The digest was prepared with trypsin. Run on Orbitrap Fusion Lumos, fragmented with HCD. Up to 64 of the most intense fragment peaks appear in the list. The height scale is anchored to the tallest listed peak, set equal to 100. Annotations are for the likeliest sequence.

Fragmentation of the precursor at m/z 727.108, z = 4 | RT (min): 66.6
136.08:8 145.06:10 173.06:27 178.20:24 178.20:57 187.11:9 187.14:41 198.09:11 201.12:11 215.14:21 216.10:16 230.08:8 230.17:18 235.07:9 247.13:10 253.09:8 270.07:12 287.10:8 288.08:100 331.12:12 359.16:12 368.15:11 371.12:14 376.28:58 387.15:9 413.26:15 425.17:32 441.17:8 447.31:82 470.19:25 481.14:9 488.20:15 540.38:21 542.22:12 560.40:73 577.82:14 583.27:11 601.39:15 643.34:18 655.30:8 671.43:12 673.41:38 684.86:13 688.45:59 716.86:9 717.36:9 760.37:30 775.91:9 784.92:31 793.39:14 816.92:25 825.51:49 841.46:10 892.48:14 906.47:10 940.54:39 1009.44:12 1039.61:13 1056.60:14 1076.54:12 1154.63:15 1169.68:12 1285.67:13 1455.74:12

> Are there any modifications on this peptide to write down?
Yes. Modification entry: oxidation on M16 and a TMT 6/10/11-plex tag on K25.

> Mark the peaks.
a(2) 145.06
b(2) 173.06
int(TI-28) 187.14
int(TN-18) 198.09
int(VT) 201.12
int(TI) 215.14
int(TN) 216.10
int(ND) 230.08
whole tag 230.17
int(SM(+15.99)) 235.07
int(DH) 253.09
b(3)-18 270.07
int(NDG) 287.10
b(3) 288.08
int(TND) 331.12
a(4) 359.16
y(1) 376.28
b(4) 387.15
y(5)^2 413.26
y(2) 447.31
b(5)-18 470.19
int(SM(+15.99)MD) 481.14
b(5) 488.20
y(3) 560.40
y(8)^2 577.82
b(6)-18 583.27
y(9)^2 643.34
y(4)-17 671.43
y(10)-64^2 684.86
y(4) 688.45
y(10)^2 716.86
y(10)^2 M+1 717.36
y(11)^2 760.37
y(12)-64^2 784.92
y(12)^2 816.92
y(5) 825.51
y(6) 940.54
y(7) 1039.61
y(8) 1154.63
y(9) 1285.67
y(11)-64 1455.74

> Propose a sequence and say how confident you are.
DGDVTITNDGATILSM(+15.99)MDVDHQIAK(+229.16)
Assignment confidence: 0.98